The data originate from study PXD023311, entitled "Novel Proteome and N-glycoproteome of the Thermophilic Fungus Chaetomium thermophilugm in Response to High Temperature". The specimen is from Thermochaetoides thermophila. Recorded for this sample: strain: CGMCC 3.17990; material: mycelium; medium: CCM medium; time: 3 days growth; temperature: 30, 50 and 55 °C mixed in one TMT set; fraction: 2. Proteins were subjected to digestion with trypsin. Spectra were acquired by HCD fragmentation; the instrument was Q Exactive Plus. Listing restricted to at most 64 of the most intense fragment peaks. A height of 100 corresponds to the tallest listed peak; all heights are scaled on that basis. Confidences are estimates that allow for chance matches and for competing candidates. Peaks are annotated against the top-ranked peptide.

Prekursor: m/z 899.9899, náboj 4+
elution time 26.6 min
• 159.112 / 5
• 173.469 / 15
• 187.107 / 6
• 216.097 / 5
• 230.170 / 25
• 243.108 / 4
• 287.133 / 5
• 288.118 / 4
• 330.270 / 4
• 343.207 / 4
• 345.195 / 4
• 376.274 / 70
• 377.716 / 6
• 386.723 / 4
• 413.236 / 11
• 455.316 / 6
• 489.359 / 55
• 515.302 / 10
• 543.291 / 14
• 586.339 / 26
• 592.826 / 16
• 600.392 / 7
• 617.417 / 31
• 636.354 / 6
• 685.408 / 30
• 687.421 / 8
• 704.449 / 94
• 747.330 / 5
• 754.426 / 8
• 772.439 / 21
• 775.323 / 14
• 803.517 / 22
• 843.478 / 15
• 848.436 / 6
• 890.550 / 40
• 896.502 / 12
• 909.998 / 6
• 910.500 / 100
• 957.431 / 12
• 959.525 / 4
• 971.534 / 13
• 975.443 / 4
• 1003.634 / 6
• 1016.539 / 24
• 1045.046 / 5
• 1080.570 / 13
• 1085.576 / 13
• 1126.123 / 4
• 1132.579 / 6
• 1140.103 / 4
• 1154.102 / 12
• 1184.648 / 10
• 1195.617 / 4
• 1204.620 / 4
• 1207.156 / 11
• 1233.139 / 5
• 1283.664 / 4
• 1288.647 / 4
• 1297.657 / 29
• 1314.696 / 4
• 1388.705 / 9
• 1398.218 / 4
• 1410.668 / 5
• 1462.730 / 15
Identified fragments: 376.274 = y_1 +K(tmt) | 489.359 = y_2 +L | 617.417 = y_3 +Q | 704.449 = y_4 +S | 803.517 = y_5 +V | 890.550 = y_6 +S | 1003.634 = y_7 +I | 1207.156 = y_18²⁺ | 515.302 = b_3 +(tmt)-EGV | 586.339 = b_4 +A | 685.408 = b_5 +V | 772.439 = b_6 +S | 843.478 = b_7 +A | 971.534 = b_8 +Q | 1085.576 = b_9 +N | 1184.648 = b_10 +V | 1462.730 = b_12 +YD | 910.500 = b_13²⁺ +K(tmt) | 1016.539 = b_15²⁺ +PN(deam) | 1045.046 = b_16²⁺ +G | 1080.570 = b_17²⁺ +A | 1154.102 = b_18²⁺ +F | 1204.620 = b_19²⁺ +T | 1233.139 = b_20²⁺ +G | 1297.657 = b_21²⁺ +E | 600.392 = y_3-NH3 | 687.421 = y_4-NH3 | 754.426 = b_6-H2O | 1195.617 = b_19-H2O²⁺ | 1288.647 = b_21-H2O²⁺ | 1388.705 = b_23-H2O²⁺ | 159.112 = internal-VS-CO | 187.107 = internal-VS | 216.097 = internal-SQ | 243.108 = internal-QN | 287.133 = internal-SAQ | 288.118 = internal-TGE | 455.316 = internal-K(tmt)P | 636.354 = internal-YDK(tmt) | 230.170 = intact tag
Shortlist:
1. (tmt)-EGVAVSAQNVYDK(tmt)PN(deam)GAFTGEISVSQLK(tmt) 0.95
Molecular formula: C151[13C]12H261N36[15N]3O51 | Error: -1.0 ppm | Matched intensity: 82% | Cleavages seen: 23 of 27 | Protein: Triosephosphate isomerase (CTHT_0025650, G0S613) | Residues: 57-84 | Organism: Chaetomium thermophilum | Neutral mass: 3595.930 Da | Order not shown by the fragments: E1-V3, Y11-D12, P14-N15